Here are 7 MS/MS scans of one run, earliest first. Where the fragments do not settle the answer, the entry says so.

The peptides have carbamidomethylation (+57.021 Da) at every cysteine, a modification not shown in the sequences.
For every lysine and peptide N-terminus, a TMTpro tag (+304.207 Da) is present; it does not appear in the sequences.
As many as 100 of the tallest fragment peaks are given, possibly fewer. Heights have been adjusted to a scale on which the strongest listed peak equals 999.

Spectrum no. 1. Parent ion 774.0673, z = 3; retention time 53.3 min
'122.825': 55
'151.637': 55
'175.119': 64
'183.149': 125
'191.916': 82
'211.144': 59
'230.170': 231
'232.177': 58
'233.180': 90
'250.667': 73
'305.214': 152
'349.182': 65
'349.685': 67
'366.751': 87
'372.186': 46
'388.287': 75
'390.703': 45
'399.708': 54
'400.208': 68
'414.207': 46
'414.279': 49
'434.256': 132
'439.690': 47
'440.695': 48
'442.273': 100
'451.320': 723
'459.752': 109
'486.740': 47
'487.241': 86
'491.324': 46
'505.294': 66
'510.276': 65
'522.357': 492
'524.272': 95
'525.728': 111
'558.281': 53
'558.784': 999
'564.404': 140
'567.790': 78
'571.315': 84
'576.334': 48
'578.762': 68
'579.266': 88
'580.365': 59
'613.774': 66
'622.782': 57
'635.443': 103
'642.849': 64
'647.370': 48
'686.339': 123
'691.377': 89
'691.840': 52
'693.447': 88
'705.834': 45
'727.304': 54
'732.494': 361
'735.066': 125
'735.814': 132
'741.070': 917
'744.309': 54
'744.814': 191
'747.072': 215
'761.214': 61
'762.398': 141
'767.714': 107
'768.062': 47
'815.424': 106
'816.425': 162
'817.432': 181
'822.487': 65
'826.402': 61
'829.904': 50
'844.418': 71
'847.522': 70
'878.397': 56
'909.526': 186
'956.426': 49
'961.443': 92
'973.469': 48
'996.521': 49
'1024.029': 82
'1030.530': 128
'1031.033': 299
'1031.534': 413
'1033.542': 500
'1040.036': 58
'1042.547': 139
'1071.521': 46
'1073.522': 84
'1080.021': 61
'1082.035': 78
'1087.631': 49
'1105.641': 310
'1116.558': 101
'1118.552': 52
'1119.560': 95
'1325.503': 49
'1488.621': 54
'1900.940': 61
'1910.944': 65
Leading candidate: EAAADRES[Phospho]PVSEEIK with an M+1 precursor (99%)
Fragment annotation:
451.320: y1
564.404: y2
693.447: y3
822.487: y4
909.526: y5
1105.641: y7
434.256: b1
505.294: b2
576.334: b3
647.370: b4
762.398: b5
459.752: b6^2
524.272: b7^2
705.834: b10^2
878.397: b13^2
1087.631: y7-H2O
1116.558: b8-H3PO4
558.784: b8-H3PO4^2
741.070: precursor-H3PO4^3
768.062: precursor-NH3^3
414.207: internal AADR
305.214: intact tag

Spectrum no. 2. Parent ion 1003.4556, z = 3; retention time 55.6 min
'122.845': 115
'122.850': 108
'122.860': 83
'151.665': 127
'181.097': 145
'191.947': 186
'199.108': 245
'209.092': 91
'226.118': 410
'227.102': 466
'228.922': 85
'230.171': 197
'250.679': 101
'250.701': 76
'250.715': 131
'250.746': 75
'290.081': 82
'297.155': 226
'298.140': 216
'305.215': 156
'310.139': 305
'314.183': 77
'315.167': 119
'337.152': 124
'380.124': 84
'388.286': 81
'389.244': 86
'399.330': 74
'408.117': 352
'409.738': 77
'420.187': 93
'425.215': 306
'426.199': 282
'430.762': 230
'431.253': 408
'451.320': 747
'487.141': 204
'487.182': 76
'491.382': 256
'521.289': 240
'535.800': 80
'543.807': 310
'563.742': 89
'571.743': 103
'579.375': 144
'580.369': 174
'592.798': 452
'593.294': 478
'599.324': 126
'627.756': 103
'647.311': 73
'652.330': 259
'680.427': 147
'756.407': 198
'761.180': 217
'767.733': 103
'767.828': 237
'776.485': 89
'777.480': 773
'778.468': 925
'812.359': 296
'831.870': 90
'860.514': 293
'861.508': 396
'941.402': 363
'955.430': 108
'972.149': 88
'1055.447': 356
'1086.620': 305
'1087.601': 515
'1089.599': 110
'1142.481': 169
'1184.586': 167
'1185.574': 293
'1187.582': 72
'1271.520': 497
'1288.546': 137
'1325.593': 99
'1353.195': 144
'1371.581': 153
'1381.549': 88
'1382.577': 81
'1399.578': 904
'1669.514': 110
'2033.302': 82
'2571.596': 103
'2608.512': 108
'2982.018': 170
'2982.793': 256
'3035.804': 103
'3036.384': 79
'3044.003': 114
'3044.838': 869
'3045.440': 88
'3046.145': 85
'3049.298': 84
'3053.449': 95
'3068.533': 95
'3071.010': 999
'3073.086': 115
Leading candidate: SEMCENSEQPQAQ[Deamidated]PET[Phospho]PTQK (50%); alternatively SEMCENSEQPQ[Deamidated]AQPET[Phospho]PTQK (30%); alternatively SEMCENSEQPQAQPET[Phospho]PTQK with an M+1 precursor (10%)
Deamidation and a 13C precursor both add about 1 Da.
Fragment annotation (first sequence):
451.320: y1
579.375: y2
680.427: y3
777.480: y4
389.244: y4^2
1184.586: y7
592.798: y7^2
521.289: b2
652.330: b3
812.359: b4
941.402: b5
1055.447: b6
1142.481: b7
1271.520: b8
1399.578: b9
860.514: y5-H3PO4
430.762: y5-H3PO4^2
1086.620: y7-H3PO4
543.807: y7-H3PO4^2
756.407: y11-H3PO4^2
1371.581: a9
297.155: internal PQA
298.140: internal AQ[Deamidated]P
380.124: internal T[Phospho]PT
408.117: internal PET[Phospho]
425.215: internal QPQA
426.199: internal PQAQ[Deamidated]
305.215: intact tag
593.294: y7^2+i

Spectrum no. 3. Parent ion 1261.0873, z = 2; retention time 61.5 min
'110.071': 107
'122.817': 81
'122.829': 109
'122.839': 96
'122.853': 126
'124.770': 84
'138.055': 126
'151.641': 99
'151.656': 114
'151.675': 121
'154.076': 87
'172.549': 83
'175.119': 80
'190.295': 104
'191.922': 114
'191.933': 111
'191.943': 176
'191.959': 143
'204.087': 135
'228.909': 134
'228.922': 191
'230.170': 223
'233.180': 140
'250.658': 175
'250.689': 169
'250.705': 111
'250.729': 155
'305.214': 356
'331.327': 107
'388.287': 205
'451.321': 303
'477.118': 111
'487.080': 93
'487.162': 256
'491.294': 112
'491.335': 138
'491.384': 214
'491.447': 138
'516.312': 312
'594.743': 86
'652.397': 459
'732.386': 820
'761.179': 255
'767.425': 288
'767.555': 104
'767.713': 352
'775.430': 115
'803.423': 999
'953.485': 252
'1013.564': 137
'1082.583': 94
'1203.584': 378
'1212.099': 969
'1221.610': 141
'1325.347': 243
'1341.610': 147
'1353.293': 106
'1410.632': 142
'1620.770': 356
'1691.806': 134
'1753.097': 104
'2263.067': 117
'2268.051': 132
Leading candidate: PNSEAPLS[Phospho]GSEDADDSNK (95%)
Fragment annotation:
451.321: y1
652.397: y3
767.425: y4
953.485: y6
1341.610: y10
516.312: b2
732.386: b4
803.423: b5
1013.564: b7
1410.632: y11-H3PO4
1620.770: y13-H3PO4
1691.806: y14-H3PO4
1082.583: b8-H3PO4
775.430: a5
1212.099: precursor-H3PO4^2
305.214: intact tag

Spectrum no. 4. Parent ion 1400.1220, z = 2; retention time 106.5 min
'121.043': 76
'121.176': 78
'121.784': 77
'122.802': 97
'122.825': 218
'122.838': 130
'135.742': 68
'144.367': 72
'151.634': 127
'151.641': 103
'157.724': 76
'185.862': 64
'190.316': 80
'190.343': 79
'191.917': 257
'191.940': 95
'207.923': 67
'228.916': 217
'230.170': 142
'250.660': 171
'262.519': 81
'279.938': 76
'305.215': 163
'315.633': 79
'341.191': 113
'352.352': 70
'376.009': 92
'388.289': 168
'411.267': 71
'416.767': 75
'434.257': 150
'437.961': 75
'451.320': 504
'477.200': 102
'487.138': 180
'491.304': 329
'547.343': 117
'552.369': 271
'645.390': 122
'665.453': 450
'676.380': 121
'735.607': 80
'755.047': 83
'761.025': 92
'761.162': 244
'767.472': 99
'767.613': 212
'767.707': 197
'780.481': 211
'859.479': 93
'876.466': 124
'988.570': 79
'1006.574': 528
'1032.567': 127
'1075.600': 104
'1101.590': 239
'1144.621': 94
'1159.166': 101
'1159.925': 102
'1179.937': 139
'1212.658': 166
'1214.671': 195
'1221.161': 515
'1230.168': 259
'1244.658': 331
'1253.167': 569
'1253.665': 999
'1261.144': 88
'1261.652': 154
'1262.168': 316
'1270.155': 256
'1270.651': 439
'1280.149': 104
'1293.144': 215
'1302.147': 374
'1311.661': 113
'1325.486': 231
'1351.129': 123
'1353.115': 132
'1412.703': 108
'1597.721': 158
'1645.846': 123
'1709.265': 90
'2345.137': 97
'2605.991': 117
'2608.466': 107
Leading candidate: ELEAERS[Phospho]LM[Oxidation]S[Phospho]S[Phospho]PEDLTK (98%)
Fragment annotation:
451.320: y1
552.369: y2
665.453: y3
780.481: y4
1006.574: y6
434.257: b1
547.343: b2
676.380: b3
876.466: b5
1032.567: b6
988.570: y6-H2O
1075.600: y7-H3PO4
1101.590: b7-H3PO4
1214.671: b8-H3PO4
1351.129: precursor-H3PO4^2
305.215: intact tag

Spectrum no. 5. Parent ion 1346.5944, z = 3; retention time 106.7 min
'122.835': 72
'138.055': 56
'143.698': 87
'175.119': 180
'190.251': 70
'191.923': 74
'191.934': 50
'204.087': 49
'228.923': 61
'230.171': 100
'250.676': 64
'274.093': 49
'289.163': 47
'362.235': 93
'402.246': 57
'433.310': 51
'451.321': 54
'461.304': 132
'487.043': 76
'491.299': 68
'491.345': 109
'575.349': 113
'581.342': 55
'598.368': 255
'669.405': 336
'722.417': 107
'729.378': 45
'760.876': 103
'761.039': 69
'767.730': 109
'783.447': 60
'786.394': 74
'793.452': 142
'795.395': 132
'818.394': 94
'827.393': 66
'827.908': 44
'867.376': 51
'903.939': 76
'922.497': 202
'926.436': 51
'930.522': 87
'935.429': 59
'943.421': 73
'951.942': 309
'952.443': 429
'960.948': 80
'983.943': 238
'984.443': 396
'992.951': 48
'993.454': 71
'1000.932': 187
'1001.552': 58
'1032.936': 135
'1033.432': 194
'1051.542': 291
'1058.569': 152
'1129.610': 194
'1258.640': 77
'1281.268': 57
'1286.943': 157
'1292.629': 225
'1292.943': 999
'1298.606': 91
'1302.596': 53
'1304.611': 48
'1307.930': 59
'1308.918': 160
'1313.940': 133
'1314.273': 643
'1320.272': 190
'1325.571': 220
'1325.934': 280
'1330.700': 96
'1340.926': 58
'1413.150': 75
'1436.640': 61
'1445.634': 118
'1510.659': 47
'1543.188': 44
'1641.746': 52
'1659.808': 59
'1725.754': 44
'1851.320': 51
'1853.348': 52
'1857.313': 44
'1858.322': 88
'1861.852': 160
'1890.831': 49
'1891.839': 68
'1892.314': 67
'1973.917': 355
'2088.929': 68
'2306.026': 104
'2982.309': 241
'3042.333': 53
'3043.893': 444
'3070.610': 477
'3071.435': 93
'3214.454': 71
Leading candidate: GVNFAEEPM[Oxidation]RSDS[Phospho]EN[Deamidated]GEEEEAAEAGAFNAPVINR (90%)
Fragment annotation:
175.119: y1
289.163: y2
402.246: y3
598.368: y5
669.405: y6
783.447: y7
930.522: y8
1001.552: y9
1058.569: y10
1129.610: y11
1973.917: y19
2088.929: y20
362.235: b1
461.304: b2
575.349: b3
722.417: b4
793.452: b5
922.497: b6
1051.542: b7
827.393: b12^2
1032.936: b15^2
581.342: y5-NH3
760.876: b11-H2O^2
818.394: b12-H2O^2
926.436: b14-H3PO4^2
983.943: b15-H3PO4^2
433.310: a2
1313.940: precursor-H3PO4^3
1340.926: precursor-NH3^3
984.443: b15-H3PO4^2+i
1033.432: b15^2+i

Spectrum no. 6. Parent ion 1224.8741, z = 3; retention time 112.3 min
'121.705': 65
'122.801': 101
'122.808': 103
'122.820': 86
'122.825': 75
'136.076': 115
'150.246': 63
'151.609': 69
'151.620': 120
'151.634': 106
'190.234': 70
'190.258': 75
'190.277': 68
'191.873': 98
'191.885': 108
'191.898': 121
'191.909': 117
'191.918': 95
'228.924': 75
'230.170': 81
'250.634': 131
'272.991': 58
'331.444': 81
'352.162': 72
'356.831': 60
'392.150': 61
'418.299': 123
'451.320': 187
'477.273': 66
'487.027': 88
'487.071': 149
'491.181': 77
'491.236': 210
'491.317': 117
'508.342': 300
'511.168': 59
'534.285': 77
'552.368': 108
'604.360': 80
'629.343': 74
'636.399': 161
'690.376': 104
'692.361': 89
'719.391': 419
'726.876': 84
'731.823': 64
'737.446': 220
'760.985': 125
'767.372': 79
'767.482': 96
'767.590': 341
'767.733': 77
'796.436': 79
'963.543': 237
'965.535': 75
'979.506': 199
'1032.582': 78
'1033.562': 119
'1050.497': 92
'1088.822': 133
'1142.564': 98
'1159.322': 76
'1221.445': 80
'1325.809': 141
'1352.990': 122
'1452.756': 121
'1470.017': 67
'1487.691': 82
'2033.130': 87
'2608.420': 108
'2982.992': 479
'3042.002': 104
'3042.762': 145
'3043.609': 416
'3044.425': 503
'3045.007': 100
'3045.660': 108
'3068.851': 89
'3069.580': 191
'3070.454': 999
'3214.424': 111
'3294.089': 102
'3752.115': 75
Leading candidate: LGEDPYYTENGGGQGYSS[Phospho]GPGAS[Phospho]PETQGK with an M+1 precursor (30%); alternatively LGEDPYYTENGGGQGYS[Phospho]SGPGAS[Phospho]PETQGK with an M+1 precursor (25%); alternatively LGEDPYYT[Phospho]ENGGGQGYSSGPGAS[Phospho]PETQGK with an M+1 precursor (20%); alternatively LGEDPYYTENGGGQGY[Phospho]SSGPGAS[Phospho]PETQGK with an M+1 precursor (10%)
The site of the modification is ambiguous.
Fragment annotation (first sequence):
451.320: y1
508.342: y2
636.399: y3
737.446: y4
963.543: y6
418.299: b1
604.360: b3
719.391: b4
979.506: b6
1142.564: b7
491.317: y2-NH3
629.343: y10-H3PO4^2
136.076: Imm-Y

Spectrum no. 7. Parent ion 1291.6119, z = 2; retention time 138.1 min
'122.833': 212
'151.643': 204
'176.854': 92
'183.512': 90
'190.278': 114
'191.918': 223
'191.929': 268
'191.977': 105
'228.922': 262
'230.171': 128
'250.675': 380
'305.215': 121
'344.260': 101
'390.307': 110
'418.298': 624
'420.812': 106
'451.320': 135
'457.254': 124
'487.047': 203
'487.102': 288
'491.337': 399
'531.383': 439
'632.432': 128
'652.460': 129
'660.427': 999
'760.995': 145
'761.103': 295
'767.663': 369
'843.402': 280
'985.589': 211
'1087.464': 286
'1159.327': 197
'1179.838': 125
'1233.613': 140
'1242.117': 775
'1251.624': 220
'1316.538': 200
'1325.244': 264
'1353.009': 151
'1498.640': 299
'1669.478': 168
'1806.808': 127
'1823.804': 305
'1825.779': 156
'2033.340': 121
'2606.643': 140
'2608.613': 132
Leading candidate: LLEPLDLS[Phospho]GGDEDEGEAAGGPR with an M+1 precursor (90%)
Fragment annotation:
457.254: y5
843.402: y9
1087.464: y11
1316.538: y14
418.298: b1
531.383: b2
660.427: b3
985.589: b6
1498.640: y16-H3PO4
1823.804: y19-H3PO4
390.307: a1
632.432: a3
1242.117: precursor-H3PO4^2
305.215: intact tag

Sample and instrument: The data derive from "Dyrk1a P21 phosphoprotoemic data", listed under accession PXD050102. The sample was sourced from Mus musculus. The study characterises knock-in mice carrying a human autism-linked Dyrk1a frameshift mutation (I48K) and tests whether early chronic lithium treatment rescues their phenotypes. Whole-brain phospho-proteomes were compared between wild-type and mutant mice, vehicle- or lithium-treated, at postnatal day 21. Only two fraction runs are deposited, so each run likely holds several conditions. Whole brains snap-frozen, trypsin-digested, fractionated by solid-phase extraction; phosphopeptides enriched by site-specific antibody immunoaffinity (protein A beads); LC-MS/MS on Orbitrap Fusion. Experimental condition: material: whole brain; time: postnatal day 21; extract: phosphopeptide immunoaffinity enrichment. Cleavage enzyme: trypsin. The fragmentation method was HCD, and the measurements were made on Orbitrap Fusion.